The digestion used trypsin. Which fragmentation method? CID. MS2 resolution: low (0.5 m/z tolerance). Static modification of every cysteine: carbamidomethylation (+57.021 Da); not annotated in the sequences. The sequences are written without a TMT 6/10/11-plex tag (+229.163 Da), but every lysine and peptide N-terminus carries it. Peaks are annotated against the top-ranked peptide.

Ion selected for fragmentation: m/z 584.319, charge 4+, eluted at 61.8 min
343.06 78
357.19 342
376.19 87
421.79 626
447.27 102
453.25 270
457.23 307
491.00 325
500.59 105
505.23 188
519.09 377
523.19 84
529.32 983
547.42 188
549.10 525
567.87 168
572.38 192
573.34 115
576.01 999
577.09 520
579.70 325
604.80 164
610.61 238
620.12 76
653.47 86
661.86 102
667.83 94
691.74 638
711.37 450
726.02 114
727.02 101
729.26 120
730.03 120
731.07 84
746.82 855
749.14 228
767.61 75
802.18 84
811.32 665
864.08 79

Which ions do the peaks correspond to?
y(1) +K 376.19, y(3) +DE 620.12, y(4) +E 749.14, y(5) +D 864.08, y(7)++ +KL 667.83, y(8)++ +S 711.37, y(9)++ +A 746.82, y(10)++ +E 811.32, b(4) 576.01, b(5)++ +H 357.19, b(6)++ +E 421.79, b(7)++ +A 457.23, b(8)++ +S 500.59, b(9)+++ +K 453.25, b(10)+++ +L 491.00, b(11)+++ +D 529.32, b(12)+++ +E 572.38, y(2) or b(3) 505.23, y(12)+++ or b(13)+++ 610.61, precursor-H2O++++ 579.70

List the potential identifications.
AGFAHEASKLDEDEK
How sure: confident, 99%

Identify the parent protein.
Proline-rich coiled-coil 2B (Prrc2b, F8WHT3), residues 1025 to 1039.

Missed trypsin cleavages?
Cleavage was missed after K9, for a total of 1.

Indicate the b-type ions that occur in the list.
b4, b5, b6, b7, b8, b9, b10, b11 and b12.

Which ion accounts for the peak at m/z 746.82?
Peak m/z 746.82 -> y(9)++: the last 9 residues (ASKLDEDEK), charge 2+.